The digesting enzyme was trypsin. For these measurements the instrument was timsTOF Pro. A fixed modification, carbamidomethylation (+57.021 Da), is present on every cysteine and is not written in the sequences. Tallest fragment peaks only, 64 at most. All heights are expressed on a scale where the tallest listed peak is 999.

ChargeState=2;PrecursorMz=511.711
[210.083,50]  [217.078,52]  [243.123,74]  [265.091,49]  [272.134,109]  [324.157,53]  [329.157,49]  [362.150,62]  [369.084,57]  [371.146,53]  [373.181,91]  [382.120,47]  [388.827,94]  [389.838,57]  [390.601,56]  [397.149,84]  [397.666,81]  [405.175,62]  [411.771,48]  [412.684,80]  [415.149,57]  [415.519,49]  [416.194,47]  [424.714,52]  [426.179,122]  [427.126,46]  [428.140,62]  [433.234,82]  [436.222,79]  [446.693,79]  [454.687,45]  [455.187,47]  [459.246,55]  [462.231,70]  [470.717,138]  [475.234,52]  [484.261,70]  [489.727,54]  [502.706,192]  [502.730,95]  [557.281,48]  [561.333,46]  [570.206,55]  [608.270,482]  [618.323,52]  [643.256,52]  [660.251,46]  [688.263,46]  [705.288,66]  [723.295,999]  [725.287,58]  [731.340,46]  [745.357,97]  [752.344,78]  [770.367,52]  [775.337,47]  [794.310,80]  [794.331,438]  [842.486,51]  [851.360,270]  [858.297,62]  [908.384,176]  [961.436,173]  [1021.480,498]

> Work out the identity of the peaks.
[(436.222, "y4+"), (608.270, "y6+ +GD"), (723.295, "y7+ +D"), (362.150, "y7++"), (794.331, "y8+ +A"), (397.666, "y8++"), (851.360, "y9+ +G"), (426.179, "y9++"), (908.384, "y10+ +G"), (454.687, "y10++"), (415.149, "b6+"), (705.288, "y7-H2O+"), (397.149, "b6-H2O+"), (858.297, "b11-H2O+"), (502.706, "precursor-H2O++"), (455.187, "y10++ 13C")]

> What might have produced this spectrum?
{"GGGGADGDASMK": 0.99}

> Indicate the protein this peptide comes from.
Pyruvate, phosphate dikinase (CCNA_01538, A0A0H3C7L8), residues 16 to 27.